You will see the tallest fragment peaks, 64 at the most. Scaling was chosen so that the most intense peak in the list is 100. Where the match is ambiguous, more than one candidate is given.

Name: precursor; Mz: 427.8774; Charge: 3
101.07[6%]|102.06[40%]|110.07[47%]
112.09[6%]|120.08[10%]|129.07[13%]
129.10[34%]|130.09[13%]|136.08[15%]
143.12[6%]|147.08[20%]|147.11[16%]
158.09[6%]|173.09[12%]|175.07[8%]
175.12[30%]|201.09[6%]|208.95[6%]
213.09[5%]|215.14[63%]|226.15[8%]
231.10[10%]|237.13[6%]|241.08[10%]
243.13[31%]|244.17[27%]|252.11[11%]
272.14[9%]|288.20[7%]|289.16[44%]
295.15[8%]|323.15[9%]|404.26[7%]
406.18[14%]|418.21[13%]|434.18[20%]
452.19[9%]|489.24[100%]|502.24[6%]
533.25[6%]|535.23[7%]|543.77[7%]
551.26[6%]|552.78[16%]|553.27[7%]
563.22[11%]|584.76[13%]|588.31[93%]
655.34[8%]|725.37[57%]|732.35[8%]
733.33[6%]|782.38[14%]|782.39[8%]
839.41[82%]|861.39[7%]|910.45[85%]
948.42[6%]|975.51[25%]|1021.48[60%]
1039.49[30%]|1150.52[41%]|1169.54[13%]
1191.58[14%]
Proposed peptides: {"IEEAGGHVAENR": "almost certain, 99%"}
Modified residues: none; Chemical formula: C52H84N18O20; Theoretical neutral mass: 1280.6109 Da; Error: -0.4 ppm; Bond coverage: 10 of 11; From protein: protein-serine/threonine phosphatase (Tb05.30H13.1000, Q57V97); Residues: 298-309; Precursor neutral mass: 1280.610 Da
Annotated peaks:
175.12,y1
289.16,y2
418.21,y3
489.24,y4
588.31,y5
725.37,y6
782.39,y7
839.41,y8
910.45,y9
1039.49,y10
243.13,b2
158.09,y1-NH3
272.14,y2-NH3
1021.48,y10-H2O
1150.52,y11-H2O
215.14,a2
101.07,int. AG-CO
129.07,int. AG
173.09,int. EA-CO
201.09,int. EA
237.13,int. HV
252.11,int. GGH
323.15,int. AGGH
102.06,immonium E
110.07,immonium H
112.09,immonium R-NH3

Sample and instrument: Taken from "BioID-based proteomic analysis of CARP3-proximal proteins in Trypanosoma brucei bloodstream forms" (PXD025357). Organism of origin: Trypanosoma brucei. Experimental condition: material: cells; time: bloodstream form. Digestion: trypsin. The instrument was Q Exactive. Note that fragments of known charge are reported as if singly charged.